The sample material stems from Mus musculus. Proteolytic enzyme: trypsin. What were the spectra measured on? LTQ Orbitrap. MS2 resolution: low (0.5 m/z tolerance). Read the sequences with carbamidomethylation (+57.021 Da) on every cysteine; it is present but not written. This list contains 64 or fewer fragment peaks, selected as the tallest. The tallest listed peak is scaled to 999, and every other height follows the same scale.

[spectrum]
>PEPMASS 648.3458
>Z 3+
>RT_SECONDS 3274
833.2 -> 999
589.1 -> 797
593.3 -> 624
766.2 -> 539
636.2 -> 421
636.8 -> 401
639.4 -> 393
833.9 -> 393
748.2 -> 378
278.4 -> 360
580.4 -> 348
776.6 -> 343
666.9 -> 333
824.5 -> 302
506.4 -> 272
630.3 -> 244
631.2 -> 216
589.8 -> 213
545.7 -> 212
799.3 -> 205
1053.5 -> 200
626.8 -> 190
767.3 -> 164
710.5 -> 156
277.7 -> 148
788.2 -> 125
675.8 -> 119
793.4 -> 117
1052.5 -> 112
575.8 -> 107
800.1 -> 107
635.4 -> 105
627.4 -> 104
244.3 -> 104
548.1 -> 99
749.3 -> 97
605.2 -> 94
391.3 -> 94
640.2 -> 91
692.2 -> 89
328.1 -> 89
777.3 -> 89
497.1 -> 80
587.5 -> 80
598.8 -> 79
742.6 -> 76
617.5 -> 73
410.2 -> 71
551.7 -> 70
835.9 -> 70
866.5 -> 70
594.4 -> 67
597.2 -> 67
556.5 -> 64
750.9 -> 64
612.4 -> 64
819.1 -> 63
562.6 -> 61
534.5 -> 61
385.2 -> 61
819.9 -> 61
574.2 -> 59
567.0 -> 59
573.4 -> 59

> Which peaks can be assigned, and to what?
y_2 278.4
y_3 391.3
y_4 506.4
y_5 593.3
y_6 692.2
y_7 793.4
y_9^2 497.1
y_11^2 589.1
y_14^2 750.9
y_15^2 799.3
b_7 766.2
b_11^2 575.8
b_12^2 626.8
b_13^2 675.8
b_15^2 776.6
b_16^2 833.2
y_10-H2O^2 551.7
b_3-H2O 328.1
b_6-H2O 635.4
b_13-H2O^2 666.9
b_14-H2O^2 710.5
b_16-H2O^2 824.5
y_5 isotope 594.4
b_7 isotope 767.3

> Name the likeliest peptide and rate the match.
EESPPLIGQQATVSDIPR(+6)
Confidence in the match: confident, 99%

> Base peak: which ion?
The ion b_16^2 gives the peak at m/z 833.2; it corresponds to the first 16 residues (EESPPLIGQQATVSDI), charge 2+.

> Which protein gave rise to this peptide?
Fibronectin (Fn1, P11276), residues 1525 to 1542.

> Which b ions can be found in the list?
b7, b11, b12, b13, b15 and b16.

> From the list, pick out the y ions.
y2, y3, y4, y5, y6, y7, y9, y11, y14 and y15.